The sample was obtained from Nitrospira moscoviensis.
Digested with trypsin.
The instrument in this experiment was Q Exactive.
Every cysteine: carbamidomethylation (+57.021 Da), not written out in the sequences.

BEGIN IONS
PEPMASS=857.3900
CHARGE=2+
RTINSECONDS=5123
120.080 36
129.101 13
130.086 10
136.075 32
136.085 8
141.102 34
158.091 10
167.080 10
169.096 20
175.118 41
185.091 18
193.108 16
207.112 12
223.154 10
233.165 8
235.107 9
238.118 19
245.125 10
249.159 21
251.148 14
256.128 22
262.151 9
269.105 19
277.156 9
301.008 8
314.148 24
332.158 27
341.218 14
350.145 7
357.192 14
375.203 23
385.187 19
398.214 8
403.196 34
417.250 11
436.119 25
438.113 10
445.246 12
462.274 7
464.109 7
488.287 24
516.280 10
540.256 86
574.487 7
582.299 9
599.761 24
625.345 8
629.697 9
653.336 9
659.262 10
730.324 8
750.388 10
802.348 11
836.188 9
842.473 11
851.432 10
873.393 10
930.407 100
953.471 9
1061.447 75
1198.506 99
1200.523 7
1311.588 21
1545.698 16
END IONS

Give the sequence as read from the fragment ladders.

In neutral form, the 2+ precursor at m/z 857.3900 has a mass of 1712.765 Da.

From a start of water plus a proton (19.018), the y ions read from the C-terminal end:
y1 175.118: +156.100 = R
y2 262.151: +87.033 = S
y4 540.256: +278.105 = tentatively D + Y, or F + M, order unknown
y6 802.348: +262.092 = tentatively D + F, or M + M, order unknown
y7 873.393: +71.045 = A
y8 930.407: +57.014 = G
y9 1061.447: +131.040 = M
y10 1198.506: +137.059 = H
y11 1311.588: +113.082 = L/I
y13 1545.698: +234.110 = tentatively A + Y, or F + S, or H + P, order unknown
From the end of the y ladder to the whole peptide (MH+): 168.07 = tentatively A + P, order unknown

b series, read from the N-terminus, starting from a proton (1.007):
b2 169.096: +168.089 = tentatively A + P, order unknown
b3 256.128: +87.032 = S
b4 403.196: +147.068 = F
b5 516.280: +113.084 = L/I
b6 653.336: +137.056 = H

Partial sequence: (168.089 Da)SFLHMGA(262.092 Da)(278.105 Da)SR. Any L could be I.

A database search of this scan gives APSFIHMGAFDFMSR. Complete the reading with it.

AP accounts for the 168.089 gap (calc. 168.090).
FD accounts for the 262.092 gap (calc. 262.095).
FM accounts for the 278.105 gap (calc. 278.109).
Whole peptide: calculated 1712.780 Da, measured 1712.765.

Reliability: confident
Ion assignments: 930.407 = y8 | 1198.506 = y10 | 540.256 = y4 | 1061.447 = y9 | 175.118 = y1 | 120.080 = immonium F | 403.196 = b4 | 141.102 = a2 | 332.158 = internal PSF | 314.148 = internal PSF-H2O | 599.761 = y10++ | 488.287 = a5 | 375.203 = a4 | 256.128 = b3 | 1311.588 = y11 | 169.096 = b2 | 385.187 = b4-H2O | 238.118 = b3-H2O | 269.105 = internal HM | 185.091 = internal PS | 1545.698 = y13 | 251.148 = internal IH | 207.112 = internal SF-CO | 802.348 = y6 | 873.393 = y7 | 167.080 = internal PS-H2O | 245.125 = y2-NH3 | 158.091 = y1-NH3 | 516.280 = b5 | 223.154 = internal IH-CO | 582.299 = internal PSFIH | 235.107 = internal SF | 653.336 = b6 | 262.151 = y2 | 625.345 = a6 | 398.214 = internal FIH